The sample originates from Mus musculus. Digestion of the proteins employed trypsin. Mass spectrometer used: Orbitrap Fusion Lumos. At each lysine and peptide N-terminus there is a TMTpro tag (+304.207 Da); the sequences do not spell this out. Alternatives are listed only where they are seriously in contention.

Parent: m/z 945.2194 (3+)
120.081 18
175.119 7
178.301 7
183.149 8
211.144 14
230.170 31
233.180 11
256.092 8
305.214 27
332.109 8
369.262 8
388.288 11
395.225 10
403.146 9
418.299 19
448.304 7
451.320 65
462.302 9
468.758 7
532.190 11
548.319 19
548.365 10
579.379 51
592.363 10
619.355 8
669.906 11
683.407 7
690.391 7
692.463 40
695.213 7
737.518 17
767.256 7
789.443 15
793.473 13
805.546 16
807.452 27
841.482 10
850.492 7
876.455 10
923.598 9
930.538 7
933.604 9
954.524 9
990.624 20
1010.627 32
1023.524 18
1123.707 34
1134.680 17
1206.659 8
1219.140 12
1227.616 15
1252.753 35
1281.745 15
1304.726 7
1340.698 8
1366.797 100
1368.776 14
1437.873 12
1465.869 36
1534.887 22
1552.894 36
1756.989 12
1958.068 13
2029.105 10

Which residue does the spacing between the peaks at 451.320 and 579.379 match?
The difference is 128.059, which corresponds to glutamine (Q), residue mass 128.059.

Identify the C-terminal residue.
K, that is, lysine.

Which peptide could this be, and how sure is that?
KWSIENVSFGSGGALLQK 99%

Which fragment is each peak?
120.081 is immonium F, 305.214 is cleaved tag, 369.262 is b1^2, 451.320 is y1, 462.302 is b2^2, 579.379 is y2, 692.463 is y3, 737.518 is b1, 805.546 is y4, 841.482 is b9-H2O^2, 850.492 is b9^2, 923.598 is b2, 933.604 is y6, 990.624 is y7, 1010.627 is b3, 1123.707 is b4, 1134.680 is y9, 1252.753 is b5, 1281.745 is y10, 1366.797 is b6, 1368.776 is y11, 1437.873 is a7, 1465.869 is b7, 1534.887 is b8-H2O, 1552.894 is b8, 1756.989 is b10, 1958.068 is b13, 2029.105 is b14

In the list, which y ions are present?
y1, y2, y3, y4, y6, y7, y9, y10 and y11.

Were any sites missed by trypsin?
Yes; the enzyme missed 1, after K1.